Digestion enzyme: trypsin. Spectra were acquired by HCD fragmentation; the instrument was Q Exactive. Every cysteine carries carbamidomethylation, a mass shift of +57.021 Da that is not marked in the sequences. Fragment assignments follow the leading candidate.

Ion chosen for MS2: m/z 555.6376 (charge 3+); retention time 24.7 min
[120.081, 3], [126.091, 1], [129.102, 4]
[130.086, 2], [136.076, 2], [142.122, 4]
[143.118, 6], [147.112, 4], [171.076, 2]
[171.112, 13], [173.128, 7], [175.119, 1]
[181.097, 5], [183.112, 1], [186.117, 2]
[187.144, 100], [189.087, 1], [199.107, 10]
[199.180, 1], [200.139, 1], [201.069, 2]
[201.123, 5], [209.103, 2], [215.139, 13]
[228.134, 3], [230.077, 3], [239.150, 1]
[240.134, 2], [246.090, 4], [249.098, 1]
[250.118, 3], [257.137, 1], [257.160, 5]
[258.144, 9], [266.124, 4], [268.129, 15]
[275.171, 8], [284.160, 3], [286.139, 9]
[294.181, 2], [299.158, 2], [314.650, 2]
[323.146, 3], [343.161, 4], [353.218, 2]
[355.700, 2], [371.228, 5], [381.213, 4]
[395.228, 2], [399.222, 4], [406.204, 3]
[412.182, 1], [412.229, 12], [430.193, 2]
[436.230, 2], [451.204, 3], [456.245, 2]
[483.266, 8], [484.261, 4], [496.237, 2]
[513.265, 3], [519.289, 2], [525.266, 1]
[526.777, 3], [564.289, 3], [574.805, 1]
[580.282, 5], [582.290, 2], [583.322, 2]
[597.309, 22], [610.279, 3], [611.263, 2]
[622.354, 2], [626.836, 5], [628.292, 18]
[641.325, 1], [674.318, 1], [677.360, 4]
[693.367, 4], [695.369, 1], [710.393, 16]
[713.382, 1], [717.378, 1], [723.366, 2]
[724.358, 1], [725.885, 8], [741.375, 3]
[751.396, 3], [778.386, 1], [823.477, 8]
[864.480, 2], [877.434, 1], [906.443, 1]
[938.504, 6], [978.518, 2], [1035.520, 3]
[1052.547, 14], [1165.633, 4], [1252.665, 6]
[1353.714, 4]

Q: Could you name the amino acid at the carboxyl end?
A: Residue: lysine (K).

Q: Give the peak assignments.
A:
129.10	y1-H2O
130.09	y1-NH3
147.11	y1
171.08	internal-TS-H2O
171.11	internal-PT-CO
173.13	internal-SI-CO
181.10	internal-PT-H2O
183.11	internal-SI-H2O
187.14	a2
189.09	internal-TS
199.11	internal-PT
200.14	internal-IN-CO
201.12	internal-SI
209.10	internal-AH
215.14	b2
228.13	internal-IN
230.08	internal-ND
257.16	y2-H2O
258.14	y2-NH3
266.12	internal-HQ
268.13	internal-PTS-H2O
275.17	y2
286.14	internal-PTS
294.18	b3-H2O
299.16	y5 2+
323.15	internal-NAH
343.16	internal-IND
355.70	y6 2+
395.23	b4-H2O
399.22	internal-LPTS
412.23	y3
430.19	internal-SIND
436.23	internal-LNAH
451.20	internal-NAHQ
456.25	internal-INDL
483.27	y4
484.26	y13 3+
513.27	internal-PTSIN
526.78	y9 2+
574.81	y10-NH3 2+
580.28	y5-NH3
583.32	y10 2+
597.31	y5
626.84	y11 2+
628.29	internal-PTSIND
677.36	y12 2+
693.37	y6-NH3
710.39	y6
717.38	y13-NH3 2+
725.89	y13 2+
823.48	y7
938.50	y8
1035.52	y9-NH3
1052.55	y9
1165.63	y10
1252.67	y11
1353.71	y12

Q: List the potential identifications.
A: TLPTSINDLLNAHQK (99%)